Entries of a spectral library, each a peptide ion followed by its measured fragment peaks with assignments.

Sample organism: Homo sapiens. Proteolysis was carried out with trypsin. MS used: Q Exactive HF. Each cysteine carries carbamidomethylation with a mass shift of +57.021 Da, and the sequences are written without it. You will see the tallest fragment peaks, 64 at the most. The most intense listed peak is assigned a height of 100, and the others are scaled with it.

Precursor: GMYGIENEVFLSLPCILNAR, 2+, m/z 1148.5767
#1 117.28 | 4
#2 120.08 | 5 [imm F]
#3 136.08 | 19 [imm Y]
#4 175.12 | 8 [y1]
#5 218.05 | 5
#6 243.91 | 5
#7 246.16 | 5 [y2]
#8 305.97 | 15
#9 360.20 | 6 [y3]
#10 371.18 | 5
#11 409.15 | 16 [b4]
#12 446.24 | 5
#13 633.27 | 6 [b6-H2O]
#14 843.45 | 100 [y7]
#15 877.34 | 5 [b8-NH3]
#16 894.37 | 5 [b8]
#17 895.37 | 6 [b8 isotope]
#18 956.52 | 27 [y8]
#19 1043.57 | 57 [y9]
#20 1156.64 | 41 [y10]
#21 1265.12 | 5
#22 1303.72 | 56 [y11]
#23 1402.78 | 26 [y12]
#24 1531.82 | 8 [y13]
#25 1645.86 | 10 [y14]
#26 1774.92 | 7 [y15]
#27 2335.85 | 7
Assignment confidence: secure, 99%

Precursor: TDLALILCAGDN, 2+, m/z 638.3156
#1 100.47 | 19
#2 103.07 | 20
#3 107.29 | 18
#4 108.09 | 20
#5 110.07 | 21
#6 110.92 | 18
#7 113.67 | 18
#8 117.28 | 20
#9 118.00 | 19
#10 120.08 | 28
#11 126.29 | 21
#12 129.10 | 32
#13 129.62 | 18
#14 130.06 | 37
#15 133.04 | 28 [imm C(cam)]
#16 133.06 | 49 [y1]
#17 159.09 | 32
#18 183.11 | 23
#19 185.13 | 22
#20 200.14 | 48
#21 228.14 | 24
#22 248.09 | 25 [y2]
#23 274.12 | 26
#24 300.17 | 27
#25 305.98 | 49
#26 330.16 | 84 [b3]
#27 331.40 | 19
#28 345.16 | 30 [int. LCA]
#29 376.15 | 34 [y4]
#30 401.20 | 100 [b4]
#31 469.26 | 22
#32 507.26 | 25
#33 514.29 | 32 [b5]
#34 759.12 | 22
#35 1014.76 | 24
Assignment confidence: secure, 99%

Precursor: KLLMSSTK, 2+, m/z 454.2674
#1 101.11 | 3 [a1]
#2 104.05 | 3 [imm M]
#3 110.07 | 14
#4 115.09 | 3
#5 117.28 | 3
#6 129.10 | 100 [y1-H2O]
#7 130.09 | 16 [y1-NH3]
#8 147.11 | 21 [y1]
#9 154.10 | 3
#10 175.12 | 13
#11 182.09 | 6
#12 197.16 | 18
#13 203.12 | 5
#14 209.62 | 4
#15 212.02 | 3
#16 224.17 | 4 [b2-H2O]
#17 245.13 | 4 [int. LM]
#18 248.16 | 5 [y2]
#19 288.10 | 4
#20 305.98 | 6
#21 335.19 | 11 [y3]
#22 336.19 | 3
#23 355.27 | 4 [b3]
#24 404.22 | 5
#25 409.20 | 3
#26 422.22 | 21 [y4]
#27 445.25 | 3 [int. LLMS]
#28 475.26 | 7
#29 553.27 | 25 [y5]
#30 612.32 | 7
#31 666.35 | 54 [y6]
#32 779.43 | 35 [y7]
#33 810.26 | 3
Assignment confidence: secure, 99%

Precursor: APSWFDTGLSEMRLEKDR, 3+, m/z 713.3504
#1 110.07 | 3
#2 120.08 | 9 [imm F]
#3 129.10 | 5
#4 130.07 | 10
#5 132.08 | 5
#6 136.08 | 35
#7 141.10 | 38 [a2]
#8 157.10 | 8 [int. PS-CO]
#9 159.09 | 46 [imm W]
#10 169.10 | 31 [b2]
#11 170.06 | 3
#12 173.13 | 3
#13 175.12 | 52 [y1]
#14 185.09 | 14 [int. PS]
#15 185.16 | 4
#16 187.09 | 3
#17 235.14 | 34
#18 238.12 | 4 [b3-H2O]
#19 246.12 | 14 [int. SW-CO]
#20 255.15 | 4
#21 256.13 | 15 [b3]
#22 263.14 | 4
#23 272.18 | 12
#24 274.12 | 14 [int. SW]
#25 300.17 | 5
#26 353.16 | 5 [int. PSW-H2O]
#27 371.17 | 8 [int. PSW]
#28 414.21 | 12 [a4]
#29 418.24 | 9 [y3]
#30 428.29 | 18
#31 442.21 | 3 [b4]
#32 474.26 | 19 [y7 2+]
#33 582.30 | 5 [y9 2+]
#34 667.35 | 21 [y11 2+]
#35 689.67 | 11 [y17 3+]
#36 699.41 | 8
#37 708.87 | 4 [y12-H2O 2+]
#38 709.36 | 9 [y12-NH3 2+]
#39 717.87 | 89 [y12 2+]
#40 740.46 | 9
#41 766.88 | 9 [y13-NH3 2+]
#42 767.37 | 3
#43 775.39 | 76 [y13 2+]
#44 839.91 | 4 [y14-H2O 2+]
#45 840.40 | 10 [y14-NH3 2+]
#46 848.92 | 93 [y14 2+]
#47 853.56 | 3
#48 885.46 | 3
#49 933.45 | 9 [y15-NH3 2+]
#50 941.96 | 57 [y15 2+]
#51 949.48 | 4
#52 967.95 | 4
#53 976.47 | 10 [y16-H2O 2+]
#54 976.95 | 12
#55 985.48 | 100 [y16 2+]
#56 990.47 | 4
#57 1014.01 | 3
#58 1034.00 | 4 [y17 2+]
#59 1067.01 | 9
#60 1095.52 | 11
#61 1096.04 | 5
#62 1145.07 | 3
#63 1145.56 | 10
#64 1523.74 | 3
Assignment confidence: secure, 99%